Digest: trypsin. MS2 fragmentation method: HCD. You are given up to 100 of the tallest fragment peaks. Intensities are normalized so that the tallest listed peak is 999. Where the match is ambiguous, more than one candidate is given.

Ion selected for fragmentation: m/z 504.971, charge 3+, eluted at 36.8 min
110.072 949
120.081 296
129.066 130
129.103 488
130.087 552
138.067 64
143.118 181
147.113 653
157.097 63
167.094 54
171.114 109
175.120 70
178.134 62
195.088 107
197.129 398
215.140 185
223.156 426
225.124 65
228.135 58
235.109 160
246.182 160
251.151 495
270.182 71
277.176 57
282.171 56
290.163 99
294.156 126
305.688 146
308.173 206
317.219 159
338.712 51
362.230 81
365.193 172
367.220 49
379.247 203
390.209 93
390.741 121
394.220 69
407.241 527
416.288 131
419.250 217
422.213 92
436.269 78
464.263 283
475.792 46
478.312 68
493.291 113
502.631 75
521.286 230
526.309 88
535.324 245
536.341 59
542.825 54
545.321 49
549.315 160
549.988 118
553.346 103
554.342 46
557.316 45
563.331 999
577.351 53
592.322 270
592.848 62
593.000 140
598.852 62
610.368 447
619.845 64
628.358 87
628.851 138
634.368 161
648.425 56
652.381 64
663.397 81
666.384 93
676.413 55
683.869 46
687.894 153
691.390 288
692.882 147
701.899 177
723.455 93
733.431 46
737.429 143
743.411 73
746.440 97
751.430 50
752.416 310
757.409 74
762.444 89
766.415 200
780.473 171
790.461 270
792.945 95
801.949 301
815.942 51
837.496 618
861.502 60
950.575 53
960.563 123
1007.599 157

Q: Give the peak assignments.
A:
563.331 b6
110.072 imm. H
147.113 y1
837.496 y9
130.087 y1-NH3
407.241 b4
251.151 b2
129.103 y1-H2O
610.368 y6
223.156 a2
790.461 b9
419.250 y9^2
308.173 b3
379.247 a4
143.118 int LG-CO
365.193 int GLGH
780.473 y8
634.368 b14^2
246.182 y2
549.315 b12^2
317.219 y3
1007.599 y11
305.688 y6^2
416.288 y4
294.156 int GHV
960.563 b11
390.741 y8^2
171.114 int LG
195.088 int GH
553.346 y5
290.163 b3-H2O
723.455 y7
362.230 y7^2
270.182 int LGV
157.097 int GV
598.852 b13^2
228.135 int GLG
277.176 y5^2
282.171 b6^2
648.425 a7
676.413 b7
167.094 int GH-CO
950.575 y10
338.712 b7^2
367.220 b8^2
545.321 b6-H2O
475.792 y10^2
733.431 b8

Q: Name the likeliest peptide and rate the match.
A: HLGVVGLGGLGHVAVK (firm)

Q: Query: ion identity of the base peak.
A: At m/z 563.331 the ion is b6, which denotes the first 6 residues (HLGVVG), charge 1+.

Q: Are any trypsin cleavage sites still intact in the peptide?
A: None were missed.

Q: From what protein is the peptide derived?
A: cinnamyl-alcohol dehydrogenase (LOC123103702, A0A3B6KID6), residues 247 to 262 (not unique: other genes encoding it, 2).